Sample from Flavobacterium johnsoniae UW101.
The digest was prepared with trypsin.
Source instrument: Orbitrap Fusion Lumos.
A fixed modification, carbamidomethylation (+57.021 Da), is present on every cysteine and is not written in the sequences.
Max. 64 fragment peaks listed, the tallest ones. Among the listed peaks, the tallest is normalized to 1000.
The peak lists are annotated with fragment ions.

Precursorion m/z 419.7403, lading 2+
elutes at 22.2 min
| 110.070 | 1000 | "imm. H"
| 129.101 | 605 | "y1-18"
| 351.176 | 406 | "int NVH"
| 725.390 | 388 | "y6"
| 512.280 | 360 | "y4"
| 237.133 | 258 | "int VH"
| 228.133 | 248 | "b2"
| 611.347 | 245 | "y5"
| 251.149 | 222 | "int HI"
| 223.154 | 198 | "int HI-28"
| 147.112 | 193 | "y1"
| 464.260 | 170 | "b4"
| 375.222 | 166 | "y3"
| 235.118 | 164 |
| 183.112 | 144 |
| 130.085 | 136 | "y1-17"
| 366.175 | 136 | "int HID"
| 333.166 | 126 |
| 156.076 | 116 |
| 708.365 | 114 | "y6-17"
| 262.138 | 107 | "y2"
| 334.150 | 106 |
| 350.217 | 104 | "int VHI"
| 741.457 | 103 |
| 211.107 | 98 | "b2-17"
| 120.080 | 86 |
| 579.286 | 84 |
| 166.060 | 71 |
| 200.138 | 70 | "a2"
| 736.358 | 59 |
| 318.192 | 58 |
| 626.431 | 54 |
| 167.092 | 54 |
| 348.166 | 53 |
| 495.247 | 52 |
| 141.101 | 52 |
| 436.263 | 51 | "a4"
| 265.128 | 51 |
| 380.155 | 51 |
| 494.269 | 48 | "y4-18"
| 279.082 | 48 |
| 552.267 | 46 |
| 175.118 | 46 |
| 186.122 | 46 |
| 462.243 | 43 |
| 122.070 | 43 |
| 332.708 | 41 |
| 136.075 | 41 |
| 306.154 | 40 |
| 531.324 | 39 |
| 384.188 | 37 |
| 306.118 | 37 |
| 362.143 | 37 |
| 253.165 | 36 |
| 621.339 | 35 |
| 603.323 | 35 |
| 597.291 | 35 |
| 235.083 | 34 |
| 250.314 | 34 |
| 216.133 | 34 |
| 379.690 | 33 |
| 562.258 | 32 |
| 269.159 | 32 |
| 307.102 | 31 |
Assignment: INVHIDK [secure, 99%]
Modified residues: none
Theoretical neutral mass: 837.4709 Da
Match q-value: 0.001
Protein's organism: Flavobacterium johnsoniae
Measured neutral mass: 837.466 Da